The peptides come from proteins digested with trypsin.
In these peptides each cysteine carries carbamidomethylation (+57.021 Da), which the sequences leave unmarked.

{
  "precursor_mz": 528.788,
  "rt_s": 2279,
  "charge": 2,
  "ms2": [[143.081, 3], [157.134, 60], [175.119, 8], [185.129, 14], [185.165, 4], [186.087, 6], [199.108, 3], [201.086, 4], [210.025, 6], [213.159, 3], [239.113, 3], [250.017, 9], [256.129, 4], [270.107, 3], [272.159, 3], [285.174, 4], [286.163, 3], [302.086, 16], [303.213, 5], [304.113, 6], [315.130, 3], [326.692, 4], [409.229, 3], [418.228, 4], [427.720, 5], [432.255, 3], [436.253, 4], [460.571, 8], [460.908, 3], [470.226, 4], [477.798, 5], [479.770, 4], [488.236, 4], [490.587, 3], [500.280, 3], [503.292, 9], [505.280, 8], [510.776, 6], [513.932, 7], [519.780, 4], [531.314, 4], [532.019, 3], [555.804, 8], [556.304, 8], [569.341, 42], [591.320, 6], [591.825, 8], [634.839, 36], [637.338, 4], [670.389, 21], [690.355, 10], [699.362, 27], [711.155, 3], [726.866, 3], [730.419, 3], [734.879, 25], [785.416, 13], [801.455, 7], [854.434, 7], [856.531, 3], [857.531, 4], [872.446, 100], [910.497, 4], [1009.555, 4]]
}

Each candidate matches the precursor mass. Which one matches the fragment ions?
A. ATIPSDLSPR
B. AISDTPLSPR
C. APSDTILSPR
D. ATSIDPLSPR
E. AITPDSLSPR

Answer: B
Count of matched b and y ions: 2 for A, 8 for B, 4 for C, 5 for D and 4 for E.

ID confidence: 99%
Annotation: 175.119 [y1 +R], 569.341 [y5], 285.174 [y5 2+], 670.389 [y6 +T], 872.446 [y8 +SD], 185.129 [b2 +AI], 272.159 [b3 +S], 488.236 [b5 +DT], 326.692 [y6-H2O 2+], 854.434 [y8-H2O], 427.720 [y8-H2O 2+], 470.226 [b5-H2O], 157.134 [a2], 519.780 [parent-H2O 2+], 199.108 [TP internal], 304.113 [SDT internal]